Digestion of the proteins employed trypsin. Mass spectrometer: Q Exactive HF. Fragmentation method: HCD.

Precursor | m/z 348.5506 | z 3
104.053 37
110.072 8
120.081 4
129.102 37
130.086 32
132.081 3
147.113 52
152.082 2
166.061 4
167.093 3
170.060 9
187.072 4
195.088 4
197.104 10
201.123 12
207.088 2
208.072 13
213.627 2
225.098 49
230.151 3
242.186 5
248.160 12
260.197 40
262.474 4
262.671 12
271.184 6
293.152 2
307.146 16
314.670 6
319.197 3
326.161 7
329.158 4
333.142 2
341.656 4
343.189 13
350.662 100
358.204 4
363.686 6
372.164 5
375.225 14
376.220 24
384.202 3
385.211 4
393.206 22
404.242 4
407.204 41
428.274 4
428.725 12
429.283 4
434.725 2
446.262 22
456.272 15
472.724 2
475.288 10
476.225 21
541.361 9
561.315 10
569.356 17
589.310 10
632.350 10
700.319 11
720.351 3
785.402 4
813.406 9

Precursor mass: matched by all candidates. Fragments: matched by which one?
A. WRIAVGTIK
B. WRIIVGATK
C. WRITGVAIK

Answer: B
b and y ions matched in the spectrum: 5 for A, 9 for B and 5 for C.

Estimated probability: 0.99
Interpreted peaks: y1 = 147.113 | y2 = 248.160 | y3 = 319.197 | y4 = 376.220 | y5 = 475.288 | y8²⁺ = 429.283 | b2 = 343.189 | b3 = 456.272 | b4 = 569.356 | y1-H2O = 129.102 | y1-NH3 = 130.086 | y2-H2O = 230.151 | b2-NH3 = 326.161 | a3 = 428.274 | a4 = 541.361
Probably mixed in: SHFGRDLMADLK [z=4] - b2 = 225.098 | y2 = 260.197 | b3 = 372.164 | y3 = 375.225 | y4 = 446.262 | b6 = 700.319 | b7 = 813.406